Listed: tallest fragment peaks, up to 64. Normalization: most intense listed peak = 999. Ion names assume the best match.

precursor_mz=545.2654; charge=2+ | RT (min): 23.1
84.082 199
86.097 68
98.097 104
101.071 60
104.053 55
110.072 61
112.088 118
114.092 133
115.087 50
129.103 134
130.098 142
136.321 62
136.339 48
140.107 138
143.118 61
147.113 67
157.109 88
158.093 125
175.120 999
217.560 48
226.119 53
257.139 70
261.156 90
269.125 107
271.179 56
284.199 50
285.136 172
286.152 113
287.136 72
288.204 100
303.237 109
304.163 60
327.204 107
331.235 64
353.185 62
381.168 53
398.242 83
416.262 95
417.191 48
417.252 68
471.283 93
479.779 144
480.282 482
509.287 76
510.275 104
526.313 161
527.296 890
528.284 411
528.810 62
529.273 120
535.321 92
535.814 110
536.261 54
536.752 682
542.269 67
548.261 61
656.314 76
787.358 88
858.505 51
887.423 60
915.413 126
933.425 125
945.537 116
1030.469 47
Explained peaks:
175.120 y1
548.261 y4
933.425 y7
542.269 b4
656.314 b5
787.358 b6
915.413 b7
157.109 y1-18
158.093 y1-17
286.152 y2-17
417.191 y3-17
887.423 a7
536.261 precursor-18^2
536.752 precursor-17^2
101.071 imm. Q
104.053 imm. M
112.088 imm. R-17
Match: RQQENMQR - 0.99
Chemical formula: C41H72N18O15S | Calculated mass: 1088.5145 Da | Backbone bonds with an ion: 5 of 7 | Precursor neutral mass: 1088.516 Da

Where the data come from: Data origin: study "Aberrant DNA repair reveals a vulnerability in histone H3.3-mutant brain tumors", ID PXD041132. The sample was obtained from Homo sapiens. Experimental condition: strain: U2OS; material: cells (histone gel bands from total extract). Proteolytic enzyme: trypsin. Spectra were recorded on Q Exactive HF using HCD fragmentation.